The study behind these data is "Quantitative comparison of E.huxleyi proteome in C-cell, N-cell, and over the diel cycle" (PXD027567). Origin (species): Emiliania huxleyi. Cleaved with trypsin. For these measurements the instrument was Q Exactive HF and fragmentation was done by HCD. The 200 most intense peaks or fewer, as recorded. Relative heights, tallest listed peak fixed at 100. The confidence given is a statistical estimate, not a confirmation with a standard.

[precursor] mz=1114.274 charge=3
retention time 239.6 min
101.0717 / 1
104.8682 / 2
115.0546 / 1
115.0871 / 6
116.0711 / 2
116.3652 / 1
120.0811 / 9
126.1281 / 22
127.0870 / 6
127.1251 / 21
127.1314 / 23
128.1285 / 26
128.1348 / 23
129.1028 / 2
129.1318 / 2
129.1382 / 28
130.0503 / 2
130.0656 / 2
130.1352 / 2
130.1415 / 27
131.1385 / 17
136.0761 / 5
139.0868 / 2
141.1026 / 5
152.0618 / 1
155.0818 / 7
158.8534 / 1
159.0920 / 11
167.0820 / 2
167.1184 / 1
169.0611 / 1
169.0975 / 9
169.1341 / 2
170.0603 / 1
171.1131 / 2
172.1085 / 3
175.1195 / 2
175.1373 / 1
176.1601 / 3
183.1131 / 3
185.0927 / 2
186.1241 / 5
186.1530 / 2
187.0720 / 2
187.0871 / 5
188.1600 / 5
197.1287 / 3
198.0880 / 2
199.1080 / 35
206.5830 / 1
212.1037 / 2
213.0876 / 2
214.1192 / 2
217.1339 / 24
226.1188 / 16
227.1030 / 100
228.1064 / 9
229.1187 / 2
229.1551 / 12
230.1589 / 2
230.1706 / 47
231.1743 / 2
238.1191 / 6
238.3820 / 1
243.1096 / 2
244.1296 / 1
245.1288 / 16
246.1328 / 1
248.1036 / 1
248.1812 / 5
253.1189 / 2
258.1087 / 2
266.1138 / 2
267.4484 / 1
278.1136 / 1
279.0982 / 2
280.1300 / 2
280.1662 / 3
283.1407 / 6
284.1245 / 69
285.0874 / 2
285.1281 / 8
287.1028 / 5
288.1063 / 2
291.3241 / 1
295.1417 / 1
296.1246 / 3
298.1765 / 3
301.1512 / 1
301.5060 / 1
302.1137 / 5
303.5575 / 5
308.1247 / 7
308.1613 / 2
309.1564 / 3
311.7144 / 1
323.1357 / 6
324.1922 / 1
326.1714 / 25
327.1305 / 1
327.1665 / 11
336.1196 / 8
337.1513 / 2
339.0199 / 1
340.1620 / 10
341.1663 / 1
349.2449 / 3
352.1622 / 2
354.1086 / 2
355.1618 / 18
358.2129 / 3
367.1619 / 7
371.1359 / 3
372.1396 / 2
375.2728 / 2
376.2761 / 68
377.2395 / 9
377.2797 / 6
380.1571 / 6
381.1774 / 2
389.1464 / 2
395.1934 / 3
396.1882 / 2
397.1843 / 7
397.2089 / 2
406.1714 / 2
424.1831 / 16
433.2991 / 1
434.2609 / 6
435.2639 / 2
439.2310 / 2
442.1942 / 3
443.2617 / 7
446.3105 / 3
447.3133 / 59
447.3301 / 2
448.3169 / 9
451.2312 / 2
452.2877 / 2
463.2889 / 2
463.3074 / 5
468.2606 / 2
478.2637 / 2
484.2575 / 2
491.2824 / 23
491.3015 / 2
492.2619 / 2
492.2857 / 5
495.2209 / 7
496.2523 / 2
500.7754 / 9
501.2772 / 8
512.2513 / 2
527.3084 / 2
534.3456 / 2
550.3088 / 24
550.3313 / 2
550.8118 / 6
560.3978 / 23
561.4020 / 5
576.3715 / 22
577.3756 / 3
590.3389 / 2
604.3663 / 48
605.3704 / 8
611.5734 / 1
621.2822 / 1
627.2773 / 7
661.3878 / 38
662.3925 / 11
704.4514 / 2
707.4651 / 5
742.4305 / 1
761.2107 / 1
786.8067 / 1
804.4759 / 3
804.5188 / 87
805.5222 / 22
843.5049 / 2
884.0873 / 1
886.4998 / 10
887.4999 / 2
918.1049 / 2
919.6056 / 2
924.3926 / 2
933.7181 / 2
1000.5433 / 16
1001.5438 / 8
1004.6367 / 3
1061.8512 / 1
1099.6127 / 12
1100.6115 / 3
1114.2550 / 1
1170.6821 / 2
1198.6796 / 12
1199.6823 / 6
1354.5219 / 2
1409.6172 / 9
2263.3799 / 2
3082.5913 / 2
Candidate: [+229.1629]-FGGIGPQNVVPEGASAPEVWDSIPFLAK[+229.1629] - 99%
Formula: C150[13C]8H240N34[15N]2O43
Calculated mass: 3339.7909 Da
Bond coverage: 15 of 27
Observed mass: 3339.800 Da
Peaks accounted for:
376.2761	y1
447.3133	y2
560.3978	y3
707.4651	y4
804.5188	y5
1004.6367	y7
377.2395	b1
434.2609	b2
491.2824	b3
604.3663	b4
661.3878	b5
886.4998	b7
1000.5433	b8
1099.6127	b9
1198.6796	b10
349.2449	a1
463.2889	a3
576.3715	a4
1170.6821	a10
258.1087	EGA internal
266.1138	PEG-H2O internal
280.1662	SIP-H2O internal
283.1407	GPQ internal
284.1245	PEG internal
298.1765	SIP internal
308.1613	VPE-H2O internal
326.1714	VPE internal
327.1665	ASAP internal
340.1620	PQN internal
355.1618	PEGA internal
358.2129	IPF internal
371.1359	WDS-H2O internal
389.1464	WDS internal
397.1843	GPQN internal
397.2089	APEV internal
439.2310	PQNV internal
442.1942	PEGAS internal
512.2513	PEVW internal
627.2773	PEVWD internal
101.0717	immonium Q
120.0811	immonium F
159.0920	immonium W
230.1706	intact tag
126.1281	reporter ion
127.1251	reporter ion
127.1314	reporter ion
128.1285	reporter ion
128.1348	reporter ion
129.1318	reporter ion
129.1382	reporter ion
130.1352	reporter ion
130.1415	reporter ion
131.1385	reporter ion
231.1743	intact tag isotope
285.1281	PEG internal isotope
341.1663	PQN internal isotope
372.1396	WDS-H2O internal isotope
377.2797	y1 isotope
435.2639	b2 isotope
448.3169	y2 isotope
492.2857	b3 isotope
561.4020	y3 isotope
577.3756	a4 isotope
605.3704	b4 isotope
662.3925	b5 isotope
805.5222	y5 isotope
887.4999	b7 isotope
1001.5438	b8 isotope
1100.6115	b9 isotope
1199.6823	b10 isotope